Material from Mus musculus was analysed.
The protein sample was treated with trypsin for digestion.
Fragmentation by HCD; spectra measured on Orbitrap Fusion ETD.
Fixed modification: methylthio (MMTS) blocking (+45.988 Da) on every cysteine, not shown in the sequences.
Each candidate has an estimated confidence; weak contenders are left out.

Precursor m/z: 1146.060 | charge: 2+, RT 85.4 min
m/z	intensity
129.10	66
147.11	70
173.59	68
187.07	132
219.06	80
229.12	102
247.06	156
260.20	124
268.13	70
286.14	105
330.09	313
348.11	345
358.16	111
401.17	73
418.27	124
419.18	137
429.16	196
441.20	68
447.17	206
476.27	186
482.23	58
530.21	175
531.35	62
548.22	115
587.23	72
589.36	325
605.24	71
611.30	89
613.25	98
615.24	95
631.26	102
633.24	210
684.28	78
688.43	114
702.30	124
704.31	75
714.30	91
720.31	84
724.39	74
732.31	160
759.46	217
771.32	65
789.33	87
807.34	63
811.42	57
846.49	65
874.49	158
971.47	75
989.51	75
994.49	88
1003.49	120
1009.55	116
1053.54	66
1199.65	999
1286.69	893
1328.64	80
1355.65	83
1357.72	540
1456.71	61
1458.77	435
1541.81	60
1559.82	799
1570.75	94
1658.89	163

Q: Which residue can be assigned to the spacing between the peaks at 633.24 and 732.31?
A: The difference is 99.07, which corresponds to valine (V), residue mass 99.07.

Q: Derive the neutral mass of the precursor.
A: 2290.105 Da, which is the difference m/z − 1.00728 multiplied by 2.

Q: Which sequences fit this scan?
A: GEVPCTVTTASPLDDAVLSELK (prob. 0.99)

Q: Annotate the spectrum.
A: y1 147.11, y2 260.20, y4 476.27, y5 589.36, y6 688.43, y7 759.46, y8 874.49, y9 989.51, y11 1199.65, y12 1286.69, y13 1357.72, y14 1458.77, y15 1559.82, y16 1658.89, y19^2 1003.49, b2 187.07, b3 286.14, b6 633.24, b7 732.31, y1-H2O 129.10, y15-H2O 1541.81, y19-H2O^2 994.49, b3-H2O 268.13, b7-H2O 714.30, a6 605.24, a7 704.31, PC-CO internal 219.06, EV internal 229.12, PC internal 247.06, PCT-H2O internal 330.09, PCT internal 348.11, DDAV internal 401.17, PLDD internal 441.20, VPCT internal 447.17, PCTVT internal 548.22, PLDDAV internal 611.30

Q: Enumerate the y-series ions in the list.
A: y1, y2, y4, y5, y6, y7, y8, y9, y11, y12, y13, y14, y15, y16 and y19.

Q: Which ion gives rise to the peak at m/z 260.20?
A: Ion y2 is the peak at m/z 260.20: the last 2 residues (LK), charge 1+.

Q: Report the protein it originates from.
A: ATP synthase peripheral stalk subunit OSCP, mitochondrial (Atp5po, Q9DB20), residues 137 to 158.